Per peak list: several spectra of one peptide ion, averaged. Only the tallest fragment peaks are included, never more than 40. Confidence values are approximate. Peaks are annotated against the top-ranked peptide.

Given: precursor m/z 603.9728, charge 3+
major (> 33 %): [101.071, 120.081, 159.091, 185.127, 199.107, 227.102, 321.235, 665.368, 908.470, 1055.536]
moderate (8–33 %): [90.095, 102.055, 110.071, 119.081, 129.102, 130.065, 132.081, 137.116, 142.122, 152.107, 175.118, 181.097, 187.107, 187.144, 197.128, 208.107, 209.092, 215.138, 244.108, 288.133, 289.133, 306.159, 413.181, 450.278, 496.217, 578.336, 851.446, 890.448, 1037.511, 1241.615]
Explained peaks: 101.07 -> imm. Q, 102.06 -> imm. E, 120.08 -> imm. F, 159.09 -> imm. W, 185.13 -> y1, 187.14 -> a2, 197.13 -> b2-H2O, 199.11 -> PE-CO internal, 209.09 -> PE-H2O internal, 215.14 -> b2, 227.10 -> PE internal, 244.11 -> GW internal, 321.24 -> y2, 413.18 -> PEW internal, 450.28 -> y3, 578.34 -> y4, 665.37 -> y5, 851.45 -> y6, 908.47 -> y7, 1055.54 -> y8, 1241.62 -> y9
Best hit: LTQPEWFGWSQEK[Label:13C(6)15N(2)]R[Label:13C(6)15N(4)]
Confidence: firm
Modifications: a heavy SILAC label on K13 and a heavy SILAC label on R14; Calculated mass: 1808.8965 Da; Share of listed intensity explained: 75%; Bond coverage: 10 of 13; Species: Escherichia coli; Order taken from the database: L1-T2, Q3-E5

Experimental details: Sample origin: Escherichia coli. Precursor fragmentation: HCD.